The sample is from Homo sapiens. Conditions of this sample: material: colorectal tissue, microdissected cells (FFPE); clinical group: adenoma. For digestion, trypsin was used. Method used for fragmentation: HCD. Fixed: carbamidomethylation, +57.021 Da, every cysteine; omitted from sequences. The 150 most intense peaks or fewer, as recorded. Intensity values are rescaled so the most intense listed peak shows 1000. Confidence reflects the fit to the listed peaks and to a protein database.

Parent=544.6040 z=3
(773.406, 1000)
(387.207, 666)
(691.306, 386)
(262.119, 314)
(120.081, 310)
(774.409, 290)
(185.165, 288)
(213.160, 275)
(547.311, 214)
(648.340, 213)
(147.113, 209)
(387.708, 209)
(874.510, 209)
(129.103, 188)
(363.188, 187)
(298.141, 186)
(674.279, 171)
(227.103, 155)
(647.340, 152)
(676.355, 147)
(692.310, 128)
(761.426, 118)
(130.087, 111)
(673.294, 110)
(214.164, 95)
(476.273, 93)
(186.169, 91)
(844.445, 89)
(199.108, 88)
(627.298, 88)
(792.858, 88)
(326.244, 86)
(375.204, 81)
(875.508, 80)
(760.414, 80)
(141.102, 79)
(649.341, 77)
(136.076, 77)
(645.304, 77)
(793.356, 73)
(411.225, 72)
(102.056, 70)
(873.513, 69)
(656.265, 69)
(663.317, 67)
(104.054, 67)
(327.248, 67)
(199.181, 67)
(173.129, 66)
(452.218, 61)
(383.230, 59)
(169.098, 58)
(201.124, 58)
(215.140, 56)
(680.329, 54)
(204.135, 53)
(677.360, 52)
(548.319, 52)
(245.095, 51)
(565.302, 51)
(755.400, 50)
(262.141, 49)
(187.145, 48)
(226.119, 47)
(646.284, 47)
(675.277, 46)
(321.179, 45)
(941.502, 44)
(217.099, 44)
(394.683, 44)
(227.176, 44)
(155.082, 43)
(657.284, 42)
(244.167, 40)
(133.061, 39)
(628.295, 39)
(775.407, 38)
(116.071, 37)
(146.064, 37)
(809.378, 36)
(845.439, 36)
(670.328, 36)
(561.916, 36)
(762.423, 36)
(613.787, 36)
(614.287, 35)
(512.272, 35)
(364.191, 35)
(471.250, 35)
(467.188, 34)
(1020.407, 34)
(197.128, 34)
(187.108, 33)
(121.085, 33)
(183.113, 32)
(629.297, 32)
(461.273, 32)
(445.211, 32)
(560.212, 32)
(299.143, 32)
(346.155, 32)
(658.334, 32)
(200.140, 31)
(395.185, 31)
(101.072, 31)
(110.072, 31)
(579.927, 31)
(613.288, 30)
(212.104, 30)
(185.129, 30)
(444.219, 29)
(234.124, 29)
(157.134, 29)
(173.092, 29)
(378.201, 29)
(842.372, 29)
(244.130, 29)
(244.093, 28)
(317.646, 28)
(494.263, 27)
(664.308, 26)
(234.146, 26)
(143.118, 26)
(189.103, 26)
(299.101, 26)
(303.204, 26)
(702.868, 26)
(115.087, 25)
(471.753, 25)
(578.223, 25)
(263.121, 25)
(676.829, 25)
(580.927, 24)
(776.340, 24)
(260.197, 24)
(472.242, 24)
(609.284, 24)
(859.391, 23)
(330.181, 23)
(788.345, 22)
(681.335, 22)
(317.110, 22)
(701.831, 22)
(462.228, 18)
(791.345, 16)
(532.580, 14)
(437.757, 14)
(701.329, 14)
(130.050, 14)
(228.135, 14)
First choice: FNISN(+0.98)GGPAPEAITDK
Reliability: 99%
Molecular formula: C71H110N18O26
Calculated mass: 1630.7839 Da
Protein: Phosphoglucomutase-1 (PGM1, P36871)
Residues: 131-146
Species: Homo sapiens
Fragment annotation: 773.406 y7, 387.207 y7²⁺, 691.306 b7, 262.119 b2, 120.081 F immonium, 774.409 y7+i, 547.311 y5, 147.113 y1, 387.708 y7²⁺+i, 129.103 y1-H2O, 363.188 y3, 298.141 internal APE, 674.279 b7-NH3, 227.103 internal PE, 676.355 y6, 692.310 b7+i, 130.087 y1-NH3, 673.294 b7-H2O, 476.273 y4, 844.445 y8, 199.108 internal PE-CO, 627.298 internal PEAITD, 375.204 b3, 141.102 internal PA-CO, 411.225 internal PEAI, 102.056 E immonium, 663.317 a7, 173.129 internal IS-CO, 169.098 internal PA, 201.124 internal IS, 215.140 internal IT, 677.360 y6+i, 548.319 y5+i, 245.095 b2-NH3, 755.400 y7-H2O, 262.141 y2, 187.145 internal IT-CO, 226.119 internal GPA, 675.277 b7-NH3+i, 941.502 y9, 155.082 internal GP, 775.407 y7+2i, 512.272 internal PEAIT, 364.191 y3+i, 471.250 y9²⁺, 197.128 internal IT-H2O, 121.085 F immonium+i, 183.113 internal IS-H2O, 445.211 b4-NH3, 299.143 internal APE+i, 200.140 internal NI-CO, 212.104 internal GGP, 185.129 internal AI, 234.124 a2, 157.134 internal AI-CO, 173.092 y3-H2O²⁺, 378.201 y7-H2O²⁺, 842.372 b9-NH3, 244.130 y2-H2O, 471.753 y9²⁺+i, 263.121 b2+i, 859.391 b9, 317.110 internal SN(+0.98)GG, 228.135 internal NI